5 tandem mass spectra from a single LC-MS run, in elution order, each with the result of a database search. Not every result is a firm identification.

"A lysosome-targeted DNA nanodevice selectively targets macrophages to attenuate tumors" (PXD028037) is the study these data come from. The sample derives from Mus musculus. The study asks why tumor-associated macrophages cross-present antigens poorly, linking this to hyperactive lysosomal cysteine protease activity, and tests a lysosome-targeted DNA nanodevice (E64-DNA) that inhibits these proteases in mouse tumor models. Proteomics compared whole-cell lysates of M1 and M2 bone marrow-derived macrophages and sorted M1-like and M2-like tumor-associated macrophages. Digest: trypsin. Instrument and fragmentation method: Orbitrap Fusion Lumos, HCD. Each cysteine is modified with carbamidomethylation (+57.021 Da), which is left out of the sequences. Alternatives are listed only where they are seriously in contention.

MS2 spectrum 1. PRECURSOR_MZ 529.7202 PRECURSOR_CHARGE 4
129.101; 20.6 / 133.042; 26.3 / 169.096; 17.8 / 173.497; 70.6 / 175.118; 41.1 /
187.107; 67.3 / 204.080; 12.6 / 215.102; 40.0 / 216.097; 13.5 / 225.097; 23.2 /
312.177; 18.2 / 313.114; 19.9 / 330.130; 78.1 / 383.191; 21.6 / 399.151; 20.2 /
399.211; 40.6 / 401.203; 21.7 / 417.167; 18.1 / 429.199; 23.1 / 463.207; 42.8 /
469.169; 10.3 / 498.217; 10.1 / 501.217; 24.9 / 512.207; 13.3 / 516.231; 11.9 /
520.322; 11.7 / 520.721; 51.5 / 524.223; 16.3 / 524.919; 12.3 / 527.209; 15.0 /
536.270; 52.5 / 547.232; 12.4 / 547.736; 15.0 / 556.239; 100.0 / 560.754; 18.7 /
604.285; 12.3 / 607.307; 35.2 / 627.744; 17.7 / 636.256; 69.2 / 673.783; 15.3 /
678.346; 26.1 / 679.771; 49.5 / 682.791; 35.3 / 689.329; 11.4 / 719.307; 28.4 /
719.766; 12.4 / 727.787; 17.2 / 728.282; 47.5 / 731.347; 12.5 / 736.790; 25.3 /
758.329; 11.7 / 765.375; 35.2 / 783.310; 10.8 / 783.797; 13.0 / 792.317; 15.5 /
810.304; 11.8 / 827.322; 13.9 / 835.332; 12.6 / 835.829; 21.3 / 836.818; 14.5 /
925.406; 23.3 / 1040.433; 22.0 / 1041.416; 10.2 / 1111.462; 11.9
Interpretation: VDDVSQNSCADCSAAHSHR
Confidence in the match: 0.99
Other possibilities: none
Error: +1.1 ppm
Precursor neutral mass: 2114.852 Da
Residues whose order the peaks leave open: V1-D2
Assigned peaks:
129.101; 20.6 <?> / 133.042; 26.3 <imm C(cam)> / 169.096; 17.8 <?> / 173.497; 70.6 <?> / 175.118; 41.1 <y1> /
187.107; 67.3 <a2> / 204.080; 12.6 <?> / 215.102; 40.0 <b2> / 216.097; 13.5 <internal SQ> / 225.097; 23.2 <internal HS> /
312.177; 18.2 <y2> / 313.114; 19.9 <?> / 330.130; 78.1 <b3> / 383.191; 21.6 <y7++> / 399.151; 20.2 <?> /
399.211; 40.6 <y3> / 401.203; 21.7 <a4> / 417.167; 18.1 <?> / 429.199; 23.1 <b4> / 463.207; 42.8 <y8++> /
469.169; 10.3 <?> / 498.217; 10.1 <b5-H2O> / 501.217; 24.9 <?> / 512.207; 13.3 <y9-NH3++> / 516.231; 11.9 <b5> /
520.322; 11.7 <?> / 520.721; 51.5 <y9++> / 524.223; 16.3 <?> / 524.919; 12.3 <?> / 527.209; 15.0 <?> /
536.270; 52.5 <y4> / 547.232; 12.4 <y10-H2O++> / 547.736; 15.0 <y10-H2O++ M+1> / 556.239; 100.0 <y10++> / 560.754; 18.7 <?> /
604.285; 12.3 <?> / 607.307; 35.2 <y5> / 627.744; 17.7 <y11-NH3++> / 636.256; 69.2 <y11++> / 673.783; 15.3 <?> /
678.346; 26.1 <y6> / 679.771; 49.5 <y12++> / 682.791; 35.3 <?> / 689.329; 11.4 <?> / 719.307; 28.4 <?> /
719.766; 12.4 <?> / 727.787; 17.2 <y13-H2O++> / 728.282; 47.5 <y13-NH3++> / 731.347; 12.5 <?> / 736.790; 25.3 <y13++> /
758.329; 11.7 <b7> / 765.375; 35.2 <y7> / 783.310; 10.8 <?> / 783.797; 13.0 <?> / 792.317; 15.5 <y14-NH3++> /
810.304; 11.8 <?> / 827.322; 13.9 <?> / 835.332; 12.6 <y15-H2O++> / 835.829; 21.3 <y15-NH3++> / 836.818; 14.5 <?> /
925.406; 23.3 <y8> / 1040.433; 22.0 <y9> / 1041.416; 10.2 <?> / 1111.462; 11.9 <y10>

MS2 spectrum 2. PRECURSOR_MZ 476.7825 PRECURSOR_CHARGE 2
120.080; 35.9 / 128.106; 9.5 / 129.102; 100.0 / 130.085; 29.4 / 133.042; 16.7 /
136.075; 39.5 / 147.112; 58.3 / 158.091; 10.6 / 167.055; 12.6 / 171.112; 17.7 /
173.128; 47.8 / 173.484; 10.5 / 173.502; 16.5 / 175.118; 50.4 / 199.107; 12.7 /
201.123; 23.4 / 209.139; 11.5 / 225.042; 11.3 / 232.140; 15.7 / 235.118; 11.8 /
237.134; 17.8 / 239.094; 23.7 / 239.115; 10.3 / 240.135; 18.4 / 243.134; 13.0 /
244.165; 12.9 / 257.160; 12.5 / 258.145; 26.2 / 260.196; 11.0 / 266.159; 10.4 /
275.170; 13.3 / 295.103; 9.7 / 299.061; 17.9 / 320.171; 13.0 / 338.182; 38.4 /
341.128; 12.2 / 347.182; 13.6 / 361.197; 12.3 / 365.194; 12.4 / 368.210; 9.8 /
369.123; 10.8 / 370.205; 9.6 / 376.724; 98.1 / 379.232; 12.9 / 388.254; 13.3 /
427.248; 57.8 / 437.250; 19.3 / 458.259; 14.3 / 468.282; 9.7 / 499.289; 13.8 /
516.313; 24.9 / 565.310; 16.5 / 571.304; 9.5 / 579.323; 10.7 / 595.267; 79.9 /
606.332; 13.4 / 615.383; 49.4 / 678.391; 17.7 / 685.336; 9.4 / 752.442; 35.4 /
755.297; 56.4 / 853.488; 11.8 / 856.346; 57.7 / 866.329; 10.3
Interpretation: VTHVQLQK
Confidence in the match: 0.99
Other possibilities: none
Error: +0.3 ppm
Precursor neutral mass: 951.550 Da
Residues whose order the peaks leave open: none
Assigned peaks:
120.080; 35.9 <?> / 128.106; 9.5 <?> / 129.102; 100.0 <y1-H2O> / 130.085; 29.4 <y1-NH3> / 133.042; 16.7 <?> /
136.075; 39.5 <?> / 147.112; 58.3 <y1> / 158.091; 10.6 <?> / 167.055; 12.6 <?> / 171.112; 17.7 <?> /
173.128; 47.8 <a2> / 173.484; 10.5 <?> / 173.502; 16.5 <?> / 175.118; 50.4 <?> / 199.107; 12.7 <?> /
201.123; 23.4 <b2> / 209.139; 11.5 <internal HV-CO> / 225.042; 11.3 <?> / 232.140; 15.7 <?> / 235.118; 11.8 <?> /
237.134; 17.8 <internal HV> / 239.094; 23.7 <?> / 239.115; 10.3 <internal TH> / 240.135; 18.4 <?> / 243.134; 13.0 <?> /
244.165; 12.9 <?> / 257.160; 12.5 <y2-H2O> / 258.145; 26.2 <y2-NH3> / 260.196; 11.0 <?> / 266.159; 10.4 <?> /
275.170; 13.3 <y2> / 295.103; 9.7 <?> / 299.061; 17.9 <?> / 320.171; 13.0 <b3-H2O> / 338.182; 38.4 <b3> /
341.128; 12.2 <?> / 347.182; 13.6 <?> / 361.197; 12.3 <?> / 365.194; 12.4 <internal HVQ> / 368.210; 9.8 <y6-NH3++> /
369.123; 10.8 <?> / 370.205; 9.6 <internal QLQ> / 376.724; 98.1 <y6++> / 379.232; 12.9 <?> / 388.254; 13.3 <y3> /
427.248; 57.8 <y7++> / 437.250; 19.3 <b4> / 458.259; 14.3 <?> / 468.282; 9.7 <?> / 499.289; 13.8 <y4-NH3> /
516.313; 24.9 <y4> / 565.310; 16.5 <b5> / 571.304; 9.5 <?> / 579.323; 10.7 <?> / 595.267; 79.9 <?> /
606.332; 13.4 <?> / 615.383; 49.4 <y5> / 678.391; 17.7 <b6> / 685.336; 9.4 <?> / 752.442; 35.4 <y6> /
755.297; 56.4 <?> / 853.488; 11.8 <y7> / 856.346; 57.7 <?> / 866.329; 10.3 <?>

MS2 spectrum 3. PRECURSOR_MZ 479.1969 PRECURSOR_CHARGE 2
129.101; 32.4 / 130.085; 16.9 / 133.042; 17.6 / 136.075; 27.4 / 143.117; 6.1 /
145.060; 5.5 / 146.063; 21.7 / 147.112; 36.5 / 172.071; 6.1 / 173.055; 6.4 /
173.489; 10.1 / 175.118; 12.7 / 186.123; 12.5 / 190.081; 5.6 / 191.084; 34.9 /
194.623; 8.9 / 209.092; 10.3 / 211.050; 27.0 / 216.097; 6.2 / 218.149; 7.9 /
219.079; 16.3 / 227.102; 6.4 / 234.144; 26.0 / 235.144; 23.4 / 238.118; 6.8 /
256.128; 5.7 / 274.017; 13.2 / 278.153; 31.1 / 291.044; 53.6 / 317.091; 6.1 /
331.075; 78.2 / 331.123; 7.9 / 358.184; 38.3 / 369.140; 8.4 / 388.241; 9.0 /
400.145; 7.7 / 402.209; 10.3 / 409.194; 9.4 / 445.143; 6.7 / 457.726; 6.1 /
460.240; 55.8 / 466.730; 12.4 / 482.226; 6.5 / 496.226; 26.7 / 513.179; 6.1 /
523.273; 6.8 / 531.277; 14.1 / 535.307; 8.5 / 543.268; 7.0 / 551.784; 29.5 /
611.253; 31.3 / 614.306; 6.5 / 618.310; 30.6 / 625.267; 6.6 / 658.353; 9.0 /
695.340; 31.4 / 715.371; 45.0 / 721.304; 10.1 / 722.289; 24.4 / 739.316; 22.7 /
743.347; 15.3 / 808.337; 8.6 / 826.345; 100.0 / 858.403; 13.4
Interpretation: MSQDSMMK
Confidence in the match: 0.99
Other possibilities: none
Error: +2.8 ppm
Precursor neutral mass: 956.379 Da
Residues whose order the peaks leave open: none
Assigned peaks:
129.101; 32.4 <y1-H2O> / 130.085; 16.9 <y1-NH3> / 133.042; 17.6 <?> / 136.075; 27.4 <?> / 143.117; 6.1 <?> /
145.060; 5.5 <?> / 146.063; 21.7 <?> / 147.112; 36.5 <y1> / 172.071; 6.1 <?> / 173.055; 6.4 <?> /
173.489; 10.1 <?> / 175.118; 12.7 <?> / 186.123; 12.5 <?> / 190.081; 5.6 <?> / 191.084; 34.9 <a2> /
194.623; 8.9 <?> / 209.092; 10.3 <?> / 211.050; 27.0 <?> / 216.097; 6.2 <?> / 218.149; 7.9 <?> /
219.079; 16.3 <b2> / 227.102; 6.4 <?> / 234.144; 26.0 <?> / 235.144; 23.4 <?> / 238.118; 6.8 <?> /
256.128; 5.7 <?> / 274.017; 13.2 <?> / 278.153; 31.1 <y2> / 291.044; 53.6 <?> / 317.091; 6.1 <?> /
331.075; 78.2 <?> / 331.123; 7.9 <internal SQD> / 358.184; 38.3 <?> / 369.140; 8.4 <?> / 388.241; 9.0 <?> /
400.145; 7.7 <?> / 402.209; 10.3 <?> / 409.194; 9.4 <y3> / 445.143; 6.7 <b4-NH3> / 457.726; 6.1 <?> /
460.240; 55.8 <?> / 466.730; 12.4 <?> / 482.226; 6.5 <?> / 496.226; 26.7 <y4> / 513.179; 6.1 <?> /
523.273; 6.8 <?> / 531.277; 14.1 <?> / 535.307; 8.5 <?> / 543.268; 7.0 <?> / 551.784; 29.5 <?> /
611.253; 31.3 <y5> / 614.306; 6.5 <?> / 618.310; 30.6 <?> / 625.267; 6.6 <?> / 658.353; 9.0 <?> /
695.340; 31.4 <?> / 715.371; 45.0 <?> / 721.304; 10.1 <y6-H2O> / 722.289; 24.4 <y6-NH3> / 739.316; 22.7 <y6> /
743.347; 15.3 <?> / 808.337; 8.6 <y7-H2O> / 826.345; 100.0 <y7> / 858.403; 13.4 <?>

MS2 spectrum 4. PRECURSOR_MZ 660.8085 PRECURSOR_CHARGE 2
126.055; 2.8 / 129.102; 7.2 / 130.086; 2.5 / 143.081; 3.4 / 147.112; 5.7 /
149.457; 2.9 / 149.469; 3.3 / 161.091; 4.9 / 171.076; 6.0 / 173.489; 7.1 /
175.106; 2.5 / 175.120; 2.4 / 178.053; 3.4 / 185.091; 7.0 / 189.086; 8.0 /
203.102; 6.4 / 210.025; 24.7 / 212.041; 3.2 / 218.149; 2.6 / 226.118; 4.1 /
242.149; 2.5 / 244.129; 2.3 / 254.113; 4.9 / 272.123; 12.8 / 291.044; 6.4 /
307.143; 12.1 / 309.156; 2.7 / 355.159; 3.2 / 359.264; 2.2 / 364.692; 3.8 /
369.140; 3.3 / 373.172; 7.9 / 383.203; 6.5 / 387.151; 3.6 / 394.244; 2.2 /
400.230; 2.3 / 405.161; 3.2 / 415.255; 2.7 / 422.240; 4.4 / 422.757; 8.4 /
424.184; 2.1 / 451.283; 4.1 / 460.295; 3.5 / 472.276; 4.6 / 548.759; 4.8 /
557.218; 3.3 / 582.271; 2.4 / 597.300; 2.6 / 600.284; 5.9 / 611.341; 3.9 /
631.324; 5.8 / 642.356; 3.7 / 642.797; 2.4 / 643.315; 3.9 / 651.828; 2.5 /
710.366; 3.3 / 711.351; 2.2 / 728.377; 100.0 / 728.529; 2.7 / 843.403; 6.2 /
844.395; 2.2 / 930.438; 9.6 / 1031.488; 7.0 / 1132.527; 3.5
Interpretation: STTTSDPPNICK
Confidence in the match: 0.99
Other possibilities: none
Error: -0.2 ppm
Precursor neutral mass: 1319.602 Da
Residues whose order the peaks leave open: S1-T2, P8-I10
Assigned peaks:
126.055; 2.8 <?> / 129.102; 7.2 <y1-H2O> / 130.086; 2.5 <y1-NH3> / 143.081; 3.4 <?> / 147.112; 5.7 <y1> /
149.457; 2.9 <?> / 149.469; 3.3 <?> / 161.091; 4.9 <a2> / 171.076; 6.0 <b2-H2O> / 173.489; 7.1 <?> /
175.106; 2.5 <internal TT-CO> / 175.120; 2.4 <?> / 178.053; 3.4 <?> / 185.091; 7.0 <internal TT-H2O> / 189.086; 8.0 <b2> /
203.102; 6.4 <internal TT> / 210.025; 24.7 <?> / 212.041; 3.2 <?> / 218.149; 2.6 <?> / 226.118; 4.1 <?> /
242.149; 2.5 <?> / 244.129; 2.3 <?> / 254.113; 4.9 <?> / 272.123; 12.8 <b3-H2O> / 291.044; 6.4 <?> /
307.143; 12.1 <y2> / 309.156; 2.7 <internal PPN> / 355.159; 3.2 <?> / 359.264; 2.2 <?> / 364.692; 3.8 <y6++> /
369.140; 3.3 <?> / 373.172; 7.9 <b4-H2O> / 383.203; 6.5 <?> / 387.151; 3.6 <?> / 394.244; 2.2 <?> /
400.230; 2.3 <?> / 405.161; 3.2 <internal TTSD> / 415.255; 2.7 <?> / 422.240; 4.4 <internal PPNI> / 422.757; 8.4 <?> /
424.184; 2.1 <internal DPPN> / 451.283; 4.1 <?> / 460.295; 3.5 <?> / 472.276; 4.6 <?> / 548.759; 4.8 <?> /
557.218; 3.3 <?> / 582.271; 2.4 <internal PPNIC> / 597.300; 2.6 <?> / 600.284; 5.9 <?> / 611.341; 3.9 <?> /
631.324; 5.8 <y5> / 642.356; 3.7 <?> / 642.797; 2.4 <?> / 643.315; 3.9 <?> / 651.828; 2.5 <?> /
710.366; 3.3 <?> / 711.351; 2.2 <y6-NH3> / 728.377; 100.0 <y6> / 728.529; 2.7 <?> / 843.403; 6.2 <y7> /
844.395; 2.2 <?> / 930.438; 9.6 <y8> / 1031.488; 7.0 <y9> / 1132.527; 3.5 <y10>

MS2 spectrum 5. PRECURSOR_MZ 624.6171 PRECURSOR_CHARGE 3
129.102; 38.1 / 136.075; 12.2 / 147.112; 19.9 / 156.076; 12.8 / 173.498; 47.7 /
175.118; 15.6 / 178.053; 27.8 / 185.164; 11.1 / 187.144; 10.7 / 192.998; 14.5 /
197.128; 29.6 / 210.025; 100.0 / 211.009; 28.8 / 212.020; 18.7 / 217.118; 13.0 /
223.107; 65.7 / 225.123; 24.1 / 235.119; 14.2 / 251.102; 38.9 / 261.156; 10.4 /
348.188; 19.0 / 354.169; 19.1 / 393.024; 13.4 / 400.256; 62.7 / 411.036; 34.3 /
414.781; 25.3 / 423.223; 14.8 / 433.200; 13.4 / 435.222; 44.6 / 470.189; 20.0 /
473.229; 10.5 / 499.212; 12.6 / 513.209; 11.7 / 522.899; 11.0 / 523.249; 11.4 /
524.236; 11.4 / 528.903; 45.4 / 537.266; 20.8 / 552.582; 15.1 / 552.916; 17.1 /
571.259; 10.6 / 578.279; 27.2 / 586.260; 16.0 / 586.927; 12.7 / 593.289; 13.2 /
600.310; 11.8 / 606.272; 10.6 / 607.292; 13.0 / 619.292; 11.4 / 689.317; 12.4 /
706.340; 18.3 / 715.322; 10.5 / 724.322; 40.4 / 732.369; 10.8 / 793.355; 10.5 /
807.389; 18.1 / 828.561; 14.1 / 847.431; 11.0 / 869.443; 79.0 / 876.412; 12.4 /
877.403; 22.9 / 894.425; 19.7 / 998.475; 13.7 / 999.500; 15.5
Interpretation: HSDITSHSCPPVEHATP
Confidence in the match: 0.75
Other possibilities: EVGRPM(ox)CMTSVQMSNK selected as M+1 - 0.05
Precursor neutral mass: 1870.829 Da
Assigned peaks under the best match:
129.102; 38.1 <?> / 136.075; 12.2 <?> / 147.112; 19.9 <?> / 156.076; 12.8 <?> / 173.498; 47.7 <?> /
175.118; 15.6 <?> / 178.053; 27.8 <?> / 185.164; 11.1 <?> / 187.144; 10.7 <?> / 192.998; 14.5 <?> /
197.128; 29.6 <?> / 210.025; 100.0 <?> / 211.009; 28.8 <?> / 212.020; 18.7 <?> / 217.118; 13.0 <y2> /
223.107; 65.7 <?> / 225.123; 24.1 <?> / 235.119; 14.2 <?> / 251.102; 38.9 <?> / 261.156; 10.4 <?> /
348.188; 19.0 <?> / 354.169; 19.1 <?> / 393.024; 13.4 <?> / 400.256; 62.7 <?> / 411.036; 34.3 <?> /
414.781; 25.3 <?> / 423.223; 14.8 <?> / 433.200; 13.4 <?> / 435.222; 44.6 <?> / 470.189; 20.0 <?> /
473.229; 10.5 <?> / 499.212; 12.6 <?> / 513.209; 11.7 <b9++> / 522.899; 11.0 <?> / 523.249; 11.4 <?> /
524.236; 11.4 <?> / 528.903; 45.4 <?> / 537.266; 20.8 <?> / 552.582; 15.1 <?> / 552.916; 17.1 <?> /
571.259; 10.6 <?> / 578.279; 27.2 <?> / 586.260; 16.0 <?> / 586.927; 12.7 <?> / 593.289; 13.2 <?> /
600.310; 11.8 <?> / 606.272; 10.6 <?> / 607.292; 13.0 <?> / 619.292; 11.4 <?> / 689.317; 12.4 <?> /
706.340; 18.3 <?> / 715.322; 10.5 <?> / 724.322; 40.4 <b13++> / 732.369; 10.8 <y7-H2O> / 793.355; 10.5 <?> /
807.389; 18.1 <?> / 828.561; 14.1 <?> / 847.431; 11.0 <y8> / 869.443; 79.0 <?> / 876.412; 12.4 <?> /
877.403; 22.9 <?> / 894.425; 19.7 <?> / 998.475; 13.7 <?> / 999.500; 15.5 <?>